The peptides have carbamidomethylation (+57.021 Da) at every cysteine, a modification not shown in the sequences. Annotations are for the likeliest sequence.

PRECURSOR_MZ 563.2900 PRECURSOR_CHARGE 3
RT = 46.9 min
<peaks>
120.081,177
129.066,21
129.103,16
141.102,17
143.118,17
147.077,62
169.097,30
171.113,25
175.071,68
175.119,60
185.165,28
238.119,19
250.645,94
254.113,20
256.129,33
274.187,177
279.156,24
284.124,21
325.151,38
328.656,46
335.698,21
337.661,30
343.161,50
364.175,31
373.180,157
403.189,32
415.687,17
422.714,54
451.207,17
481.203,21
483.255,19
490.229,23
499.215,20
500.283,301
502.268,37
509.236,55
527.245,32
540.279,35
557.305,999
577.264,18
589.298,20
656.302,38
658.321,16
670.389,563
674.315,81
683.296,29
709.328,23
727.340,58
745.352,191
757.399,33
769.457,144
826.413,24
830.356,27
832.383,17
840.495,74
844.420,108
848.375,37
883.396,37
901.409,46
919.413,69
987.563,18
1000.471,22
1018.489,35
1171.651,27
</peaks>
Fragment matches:
y1 +R: 175.119
y2 +V: 274.187
y4 +PE: 500.283
y4 2+: 250.645
y5 +G: 557.305
y5 2+: 279.156
y6 +L: 670.389
y6 2+: 335.698
y7 +V: 769.457
y8 +A: 840.495
y9 +F: 987.563
y11 +PS: 1171.651
y15 2+: 757.399
b2 +SS: 175.071
b4 +PA: 343.161
b9: 848.375
b10 +A: 919.413
b11 +V: 1018.489
y4-NH3: 483.255
y5-NH3: 540.279
b3-H2O: 254.113
b4-H2O: 325.151
b6-H2O: 499.215
b8-H2O: 683.296
b10-H2O: 901.409
b11-H2O: 1000.471
a2: 147.077
int. PA-CO: 141.102
int. AV-CO: 143.118
int. PA: 169.097
int. AV: 171.113
int. SPA-H2O: 238.119
int. SPA: 256.129
int. GPE: 284.124
int. PSFAV: 502.268
int. PASSPS: 527.245
Imm-F: 120.081
ID: SSPASSPSFAVLGPEVR (confidence 90%)
Modified residues: none
Elemental formula: C74H118N20O25
Theoretical neutral mass: 1686.8577 Da
Error: -5.6 ppm
Intensity explained: 74%
Protein match: Putative uncharacterized protein LINC02875 (LINC02875, Q86X59)
Observed mass: 1686.848 Da
Stretches of unproven order: P3-A4, P7-S8, P14-E15

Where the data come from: Organism: Homo sapiens. Protein cleavage by trypsin. Acquired with HCD fragmentation.